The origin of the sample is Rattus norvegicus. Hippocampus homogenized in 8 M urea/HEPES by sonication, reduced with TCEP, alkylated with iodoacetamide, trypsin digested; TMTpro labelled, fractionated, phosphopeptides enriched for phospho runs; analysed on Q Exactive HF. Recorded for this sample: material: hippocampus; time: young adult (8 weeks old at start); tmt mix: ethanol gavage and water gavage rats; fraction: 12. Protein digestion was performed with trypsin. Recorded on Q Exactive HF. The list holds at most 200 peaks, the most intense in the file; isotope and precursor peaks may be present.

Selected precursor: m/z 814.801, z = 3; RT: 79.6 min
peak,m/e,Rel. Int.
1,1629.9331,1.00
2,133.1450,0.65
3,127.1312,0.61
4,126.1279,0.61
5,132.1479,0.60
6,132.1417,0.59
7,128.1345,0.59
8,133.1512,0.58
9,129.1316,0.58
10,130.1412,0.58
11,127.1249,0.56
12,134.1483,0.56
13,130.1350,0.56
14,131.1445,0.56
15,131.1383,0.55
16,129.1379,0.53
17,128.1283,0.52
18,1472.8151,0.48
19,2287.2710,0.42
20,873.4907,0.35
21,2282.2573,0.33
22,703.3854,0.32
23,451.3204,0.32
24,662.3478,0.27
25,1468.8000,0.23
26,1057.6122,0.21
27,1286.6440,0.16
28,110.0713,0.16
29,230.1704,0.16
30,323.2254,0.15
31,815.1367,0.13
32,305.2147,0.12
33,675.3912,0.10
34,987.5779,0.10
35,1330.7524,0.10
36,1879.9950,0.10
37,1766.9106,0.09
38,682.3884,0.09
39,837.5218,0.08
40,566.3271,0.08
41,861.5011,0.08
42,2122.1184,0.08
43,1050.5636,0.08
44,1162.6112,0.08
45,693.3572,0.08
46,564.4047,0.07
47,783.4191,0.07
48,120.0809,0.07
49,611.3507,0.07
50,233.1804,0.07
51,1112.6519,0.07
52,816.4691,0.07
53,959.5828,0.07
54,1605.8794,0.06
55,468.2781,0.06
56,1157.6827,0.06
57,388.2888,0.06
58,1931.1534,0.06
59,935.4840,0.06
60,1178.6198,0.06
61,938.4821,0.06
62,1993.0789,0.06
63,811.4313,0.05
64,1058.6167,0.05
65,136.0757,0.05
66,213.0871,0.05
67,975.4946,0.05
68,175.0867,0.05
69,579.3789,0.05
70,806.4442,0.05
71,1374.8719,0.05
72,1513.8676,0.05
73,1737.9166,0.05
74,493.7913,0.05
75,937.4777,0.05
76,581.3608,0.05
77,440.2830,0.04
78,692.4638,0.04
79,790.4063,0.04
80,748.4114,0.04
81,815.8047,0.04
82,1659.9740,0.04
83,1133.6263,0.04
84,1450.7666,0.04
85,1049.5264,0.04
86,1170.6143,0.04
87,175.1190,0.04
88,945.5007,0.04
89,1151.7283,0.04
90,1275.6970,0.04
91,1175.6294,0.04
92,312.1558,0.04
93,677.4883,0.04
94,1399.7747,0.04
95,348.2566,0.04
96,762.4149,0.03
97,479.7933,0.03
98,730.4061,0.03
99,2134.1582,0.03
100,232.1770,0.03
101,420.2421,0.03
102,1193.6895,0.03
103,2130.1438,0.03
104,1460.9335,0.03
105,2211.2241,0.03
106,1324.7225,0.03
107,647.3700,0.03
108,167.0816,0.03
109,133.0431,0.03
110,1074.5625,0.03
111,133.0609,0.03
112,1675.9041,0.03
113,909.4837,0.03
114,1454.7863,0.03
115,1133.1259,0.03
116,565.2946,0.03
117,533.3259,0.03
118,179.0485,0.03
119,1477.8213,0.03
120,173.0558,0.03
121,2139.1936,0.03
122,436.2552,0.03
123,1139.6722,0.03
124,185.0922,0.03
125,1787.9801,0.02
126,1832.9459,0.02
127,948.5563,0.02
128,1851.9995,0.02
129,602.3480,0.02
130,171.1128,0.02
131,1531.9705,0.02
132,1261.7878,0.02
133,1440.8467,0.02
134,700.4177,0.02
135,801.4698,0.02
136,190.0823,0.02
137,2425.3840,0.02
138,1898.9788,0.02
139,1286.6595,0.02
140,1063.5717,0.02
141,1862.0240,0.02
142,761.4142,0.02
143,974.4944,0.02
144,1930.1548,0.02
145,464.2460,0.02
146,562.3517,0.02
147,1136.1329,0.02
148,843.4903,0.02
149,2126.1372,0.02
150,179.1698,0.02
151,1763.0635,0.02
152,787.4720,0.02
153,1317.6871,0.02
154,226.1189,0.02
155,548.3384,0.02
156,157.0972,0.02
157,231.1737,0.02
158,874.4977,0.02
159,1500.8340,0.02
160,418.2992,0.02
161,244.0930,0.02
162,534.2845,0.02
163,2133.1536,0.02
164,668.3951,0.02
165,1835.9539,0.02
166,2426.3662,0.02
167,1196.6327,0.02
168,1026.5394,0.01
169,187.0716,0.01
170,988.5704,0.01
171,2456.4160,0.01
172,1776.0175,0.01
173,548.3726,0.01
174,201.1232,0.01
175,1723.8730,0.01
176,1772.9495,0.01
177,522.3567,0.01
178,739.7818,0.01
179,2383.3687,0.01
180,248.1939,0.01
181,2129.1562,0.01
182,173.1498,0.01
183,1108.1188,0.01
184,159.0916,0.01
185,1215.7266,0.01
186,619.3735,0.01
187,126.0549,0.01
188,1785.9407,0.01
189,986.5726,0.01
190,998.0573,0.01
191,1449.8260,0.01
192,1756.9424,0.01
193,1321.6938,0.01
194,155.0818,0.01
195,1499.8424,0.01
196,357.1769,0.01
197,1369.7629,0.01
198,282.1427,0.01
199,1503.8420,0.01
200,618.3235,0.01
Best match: [TMTpro]-YLSDK[TMTpro]DFQC[Carbamidomethyl]LIK[TMTpro] - 90%
Modified residues: a TMTpro tag on the N-terminus, a TMTpro tag on K5, carbamidomethylation on C9 and a TMTpro tag on K12
Formula: C93[13C]21H183N19[15N]6O30S
Share of listed intensity explained: 54%
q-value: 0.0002
Taxon: Rattus norvegicus
Observed mass: 2441.381 Da
Stretches of unproven order: none
What each peak is:
  120.08 Imm-F
  126.13 tag reporter
  127.12 tag reporter
  127.13 tag reporter
  128.13 tag reporter
  128.13 tag reporter
  129.13 tag reporter
  129.14 tag reporter
  130.14 tag reporter
  130.14 tag reporter
  131.14 tag reporter
  131.14 tag reporter
  132.14 tag reporter
  132.15 tag reporter
  133.04 Imm-C(cam)
  133.15 tag reporter
  133.15 tag reporter
  134.15 tag reporter
  136.08 Imm-Y
  305.21 tag ion
  440.28 a1
  451.32 y1
  468.28 b1
  564.40 y2
  581.36 b2
  668.40 b3
  677.49 y3
  730.41 b7-H2O²⁺
  783.42 b4
  837.52 y4
  948.56 y5-NH3
  1112.65 y6
  1215.73 b5
  1330.75 b6
  1449.83 a7
  1477.82 b7
  1605.88 b8
  1659.97 y8
  1862.02 y10